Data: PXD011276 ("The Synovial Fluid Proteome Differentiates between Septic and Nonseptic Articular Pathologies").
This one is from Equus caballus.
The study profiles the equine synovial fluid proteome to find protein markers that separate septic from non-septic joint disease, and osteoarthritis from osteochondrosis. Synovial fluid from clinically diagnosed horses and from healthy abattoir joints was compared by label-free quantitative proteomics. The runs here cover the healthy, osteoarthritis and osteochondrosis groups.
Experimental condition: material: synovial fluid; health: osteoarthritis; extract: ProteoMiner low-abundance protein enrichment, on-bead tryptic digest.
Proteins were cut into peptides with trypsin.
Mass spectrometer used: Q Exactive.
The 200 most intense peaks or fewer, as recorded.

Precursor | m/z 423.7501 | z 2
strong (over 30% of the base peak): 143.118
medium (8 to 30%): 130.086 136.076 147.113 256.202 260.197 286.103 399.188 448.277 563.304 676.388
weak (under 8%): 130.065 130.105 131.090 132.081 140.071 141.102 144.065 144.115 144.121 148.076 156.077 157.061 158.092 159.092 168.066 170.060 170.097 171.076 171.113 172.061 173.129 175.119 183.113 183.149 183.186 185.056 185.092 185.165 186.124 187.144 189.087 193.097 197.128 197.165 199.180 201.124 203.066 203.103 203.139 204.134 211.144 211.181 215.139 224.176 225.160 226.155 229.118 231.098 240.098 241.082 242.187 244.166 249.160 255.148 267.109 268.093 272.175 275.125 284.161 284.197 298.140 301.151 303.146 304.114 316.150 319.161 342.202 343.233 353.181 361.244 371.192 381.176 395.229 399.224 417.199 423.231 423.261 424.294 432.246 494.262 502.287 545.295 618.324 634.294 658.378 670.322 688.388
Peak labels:
147.11,y1 +K
260.20,y2 +L
361.24,y3 +T
448.28,y4 +S
563.30,y5 +D
676.39,y6 +L
171.11,b1 +(+57.02)-I
284.20,b2 +L
399.22,b3 +D
130.09,y1-NH3
242.19,y2-H2O
343.23,y3-H2O
545.30,y5-H2O
658.38,y6-H2O
143.12,a1
256.20,a2
171.08,internal-ST-H2O
185.06,internal-DS-H2O
187.14,internal-TL-CO
189.09,internal-ST
197.13,internal-TL-H2O
201.12,internal-LD-CO
203.07,internal-DS
215.14,internal-TL
229.12,internal-LD
286.10,internal-DST-H2O
298.14,internal-LDS-H2O
304.11,internal-DST
316.15,internal-LDS
417.20,internal-LDST
131.09,y1-NH3 M+1
144.12,a1 M+1
Suggested sequence: (+57.02)-ILDSTLK (0.90)
Modified residues: carbamidomethylation on the N-terminus; Formula: C37H67N9O13; Calculated mass: 845.4858 Da; Precursor error: -0.2 ppm; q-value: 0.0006; Observed mass: 845.486 Da